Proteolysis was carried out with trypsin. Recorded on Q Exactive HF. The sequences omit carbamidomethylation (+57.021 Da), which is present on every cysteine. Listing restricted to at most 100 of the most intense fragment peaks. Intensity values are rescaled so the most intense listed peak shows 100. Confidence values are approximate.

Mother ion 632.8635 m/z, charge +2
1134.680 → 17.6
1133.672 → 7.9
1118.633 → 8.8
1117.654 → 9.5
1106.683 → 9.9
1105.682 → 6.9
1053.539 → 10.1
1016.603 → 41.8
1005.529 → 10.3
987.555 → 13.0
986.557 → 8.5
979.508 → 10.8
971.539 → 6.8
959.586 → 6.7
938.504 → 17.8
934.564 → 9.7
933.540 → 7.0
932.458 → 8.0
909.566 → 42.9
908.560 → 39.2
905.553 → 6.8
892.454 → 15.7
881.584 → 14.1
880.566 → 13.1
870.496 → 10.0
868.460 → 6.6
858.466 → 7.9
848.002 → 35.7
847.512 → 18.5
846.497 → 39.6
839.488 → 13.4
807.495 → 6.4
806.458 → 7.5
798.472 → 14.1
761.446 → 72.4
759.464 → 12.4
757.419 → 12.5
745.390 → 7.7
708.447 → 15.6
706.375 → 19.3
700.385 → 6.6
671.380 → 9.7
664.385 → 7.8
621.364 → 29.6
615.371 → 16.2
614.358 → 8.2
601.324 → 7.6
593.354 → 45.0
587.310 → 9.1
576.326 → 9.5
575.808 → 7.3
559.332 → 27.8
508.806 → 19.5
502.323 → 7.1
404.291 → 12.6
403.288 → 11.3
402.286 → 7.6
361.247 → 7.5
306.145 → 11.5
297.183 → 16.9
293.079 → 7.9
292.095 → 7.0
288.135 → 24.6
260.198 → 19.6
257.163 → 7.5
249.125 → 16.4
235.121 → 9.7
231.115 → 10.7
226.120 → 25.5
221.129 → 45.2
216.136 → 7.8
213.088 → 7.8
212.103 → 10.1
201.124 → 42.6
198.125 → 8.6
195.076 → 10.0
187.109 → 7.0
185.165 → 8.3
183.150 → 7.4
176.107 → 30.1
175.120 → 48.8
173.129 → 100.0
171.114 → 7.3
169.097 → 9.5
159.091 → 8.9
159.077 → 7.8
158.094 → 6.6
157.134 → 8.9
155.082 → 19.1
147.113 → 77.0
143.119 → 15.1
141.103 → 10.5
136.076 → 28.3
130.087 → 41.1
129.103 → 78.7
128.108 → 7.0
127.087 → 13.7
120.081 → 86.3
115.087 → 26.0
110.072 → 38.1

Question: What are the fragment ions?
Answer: 147.113 y1, 260.198 y2, 502.323 y4, 759.464 y6, 846.497 y7, 959.586 y8, 1016.603 y9, 508.806 y9++, 1117.654 y10, 559.332 y10++, 249.125 b2, 306.145 b3, 892.454 b8, 1005.529 b9, 129.103 y1-H2O, 130.087 y1-NH3, 231.115 b2-H2O, 288.135 b3-H2O, 745.390 b7-H2O, 221.129 a2, 120.081 imm F

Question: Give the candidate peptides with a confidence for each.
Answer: FTGLSKEELLK
Assignment confidence: almost certain

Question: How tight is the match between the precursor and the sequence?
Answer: Calc. m/z 632.8610, error +3.9 ppm.